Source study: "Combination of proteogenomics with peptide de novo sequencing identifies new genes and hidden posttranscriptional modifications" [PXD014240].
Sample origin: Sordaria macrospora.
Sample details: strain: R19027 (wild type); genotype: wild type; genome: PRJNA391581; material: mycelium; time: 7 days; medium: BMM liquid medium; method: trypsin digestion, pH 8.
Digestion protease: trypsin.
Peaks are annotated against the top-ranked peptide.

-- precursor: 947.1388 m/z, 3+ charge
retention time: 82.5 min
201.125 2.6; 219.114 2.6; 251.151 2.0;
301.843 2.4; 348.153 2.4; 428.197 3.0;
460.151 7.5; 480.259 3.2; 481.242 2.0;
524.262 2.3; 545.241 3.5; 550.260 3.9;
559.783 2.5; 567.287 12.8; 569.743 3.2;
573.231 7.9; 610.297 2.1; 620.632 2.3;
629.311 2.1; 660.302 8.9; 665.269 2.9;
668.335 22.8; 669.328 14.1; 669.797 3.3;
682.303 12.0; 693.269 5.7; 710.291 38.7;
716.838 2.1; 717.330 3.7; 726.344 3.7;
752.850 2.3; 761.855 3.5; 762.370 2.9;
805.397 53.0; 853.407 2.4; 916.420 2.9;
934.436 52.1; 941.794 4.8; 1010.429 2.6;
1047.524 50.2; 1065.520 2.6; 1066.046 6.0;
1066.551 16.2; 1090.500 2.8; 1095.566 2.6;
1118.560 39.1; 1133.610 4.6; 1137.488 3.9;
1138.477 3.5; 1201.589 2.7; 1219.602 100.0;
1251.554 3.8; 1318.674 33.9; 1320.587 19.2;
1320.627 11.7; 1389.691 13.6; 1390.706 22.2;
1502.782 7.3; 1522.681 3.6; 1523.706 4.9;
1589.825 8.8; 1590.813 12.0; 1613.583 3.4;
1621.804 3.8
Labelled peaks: y4 (480.259); y5 +S (567.287); y6 +T (668.335); y7 +H (805.397); y8 +E (934.436); y9 +L (1047.524); y9 2+ (524.262); y10 +A (1118.560); y10 2+ (559.783); y11 +T (1219.602); y11 2+ (610.297); y12 +V (1318.674); y13 +A (1389.691); y14 +L (1502.782); y15 +S (1589.825); b4 (460.151); b5 +L (573.231); b6 +H (710.291); b10 (1137.488); y5-NH3 (550.260); y8-H2O (916.420); y11-H2O (1201.589); b12-NH3 (1320.587); b12-H2O 2+ (660.302); b13-H2O 2+ (716.838); b13-NH3 2+ (717.330); b14-NH3 2+ (752.850); a5 (545.241); int(LS) (201.125); int(FA) (219.114); int(LH) (251.151); int(PMAQ) (428.197); int(LEHT) (481.242); y13 M+1 (1390.706)
Call: C(cam)PSDLHPMAQLSLAVTALEHTSSFAR, probability 99%
Molecular formula: C122H195N35O39S2
Theoretical neutral mass: 2838.3793 Da
Error: +5.4 ppm
Bond coverage: 16 of 25
Organism: Sordaria macrospora